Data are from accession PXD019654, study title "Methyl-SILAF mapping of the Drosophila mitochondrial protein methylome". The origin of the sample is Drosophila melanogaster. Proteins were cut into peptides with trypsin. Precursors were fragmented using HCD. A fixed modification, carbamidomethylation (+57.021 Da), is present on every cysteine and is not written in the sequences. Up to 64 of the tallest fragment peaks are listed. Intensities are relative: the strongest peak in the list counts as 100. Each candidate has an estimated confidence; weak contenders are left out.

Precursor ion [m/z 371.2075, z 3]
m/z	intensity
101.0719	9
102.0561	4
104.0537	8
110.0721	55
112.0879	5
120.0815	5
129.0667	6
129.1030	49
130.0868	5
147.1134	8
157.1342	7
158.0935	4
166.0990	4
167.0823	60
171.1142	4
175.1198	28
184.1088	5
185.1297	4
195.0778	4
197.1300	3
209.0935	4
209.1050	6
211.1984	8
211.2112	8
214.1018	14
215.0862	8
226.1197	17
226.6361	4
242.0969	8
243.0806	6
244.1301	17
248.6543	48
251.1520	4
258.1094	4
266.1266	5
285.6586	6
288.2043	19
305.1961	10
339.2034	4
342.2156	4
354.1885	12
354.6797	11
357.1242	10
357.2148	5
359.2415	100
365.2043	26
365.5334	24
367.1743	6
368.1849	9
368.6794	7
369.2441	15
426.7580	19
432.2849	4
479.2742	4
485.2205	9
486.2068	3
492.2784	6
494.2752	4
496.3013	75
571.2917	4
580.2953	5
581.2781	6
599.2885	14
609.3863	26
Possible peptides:
* QMDKIHAIR	99%
Modifications: none
Formula: C47H82N16O13S
Calculated monoisotopic mass: 1110.5968 Da
Intensity explained: 68%
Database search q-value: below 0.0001
Observed mass: 1110.601 Da
Interpreted peaks:
101.0719	9	a1
102.0561	4	?
104.0537	8	imm. M
110.0721	55	imm. H
112.0879	5	imm. R-NH3
120.0815	5	?
129.0667	6	?
129.1030	49	?
130.0868	5	?
147.1134	8	?
157.1342	7	internal-AI-CO
158.0935	4	y1-NH3
166.0990	4	?
167.0823	60	?
171.1142	4	?
175.1198	28	y1
184.1088	5	?
185.1297	4	internal-AI
195.0778	4	?
197.1300	3	?
209.0935	4	?
209.1050	6	internal-HA
211.1984	8	?
211.2112	8	?
214.1018	14	?
215.0862	8	?
226.1197	17	?
226.6361	4	?
242.0969	8	b2-H2O
243.0806	6	b2-NH3
244.1301	17	internal-DK
248.6543	48	y4^2+
251.1520	4	internal-IH
258.1094	4	?
266.1266	5	?
285.6586	6	?
288.2043	19	y2
305.1961	10	y5^2+
339.2034	4	?
342.2156	4	y3-NH3
354.1885	12	?
354.6797	11	?
357.1242	10	b3-H2O
357.2148	5	internal-DKI
359.2415	100	y3
365.2043	26	p-H2O^3+
365.5334	24	p-NH3^3+
367.1743	6	?
368.1849	9	b6-H2O^2+
368.6794	7	b6-NH3^2+
369.2441	15	y6^2+
426.7580	19	y7^2+
432.2849	4	?
479.2742	4	y4-NH3
485.2205	9	b4-H2O
486.2068	3	b4-NH3
492.2784	6	y8^2+
494.2752	4	internal-DKIH
496.3013	75	y4
571.2917	4	?
580.2953	5	?
581.2781	6	?
599.2885	14	b5-NH3
609.3863	26	y5